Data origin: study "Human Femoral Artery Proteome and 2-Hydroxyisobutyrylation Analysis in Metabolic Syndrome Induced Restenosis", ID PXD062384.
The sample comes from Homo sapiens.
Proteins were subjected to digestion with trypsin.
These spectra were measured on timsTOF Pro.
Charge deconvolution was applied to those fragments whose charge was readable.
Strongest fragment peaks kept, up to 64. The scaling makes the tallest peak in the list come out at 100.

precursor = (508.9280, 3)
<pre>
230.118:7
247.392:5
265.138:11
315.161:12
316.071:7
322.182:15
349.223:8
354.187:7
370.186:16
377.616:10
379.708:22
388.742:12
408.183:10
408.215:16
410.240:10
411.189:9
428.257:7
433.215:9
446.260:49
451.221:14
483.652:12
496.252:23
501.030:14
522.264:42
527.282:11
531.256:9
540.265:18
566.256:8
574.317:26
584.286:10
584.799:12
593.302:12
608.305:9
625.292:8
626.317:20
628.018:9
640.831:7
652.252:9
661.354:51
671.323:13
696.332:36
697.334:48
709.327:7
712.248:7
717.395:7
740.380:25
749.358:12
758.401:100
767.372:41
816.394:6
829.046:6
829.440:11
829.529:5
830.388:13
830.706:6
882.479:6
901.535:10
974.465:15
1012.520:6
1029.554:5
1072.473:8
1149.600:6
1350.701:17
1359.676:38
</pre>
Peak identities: 446.260 -> y4, 574.317 -> y5 +Q, 661.354 -> y6 +S, 758.401 -> y7 +P, 379.708 -> y7++, 829.440 -> y8 +A, 1350.701 -> y13, 496.252 -> b5, 625.292 -> b6 +E, 696.332 -> b7 +A, 767.372 -> b8 +A, 540.265 -> b11++ +PSQ, 315.161 -> y3-H2O, 428.257 -> y4-H2O, 740.380 -> y7-H2O, 882.479 -> y9-H2O, 749.358 -> b8-H2O, 531.256 -> b11-H2O++
First choice: SSALHEAAPSQLEGK
Match confidence: almost certain, 99%
Other candidates: nothing close
Intensity explained: 46% | Cleavages seen: 8 of 14 | Protein: Uncharacterized protein C1orf198 (C1orf198, Q9H425) | Species: Homo sapiens | Order taken from the database: A3-H5, L12-K15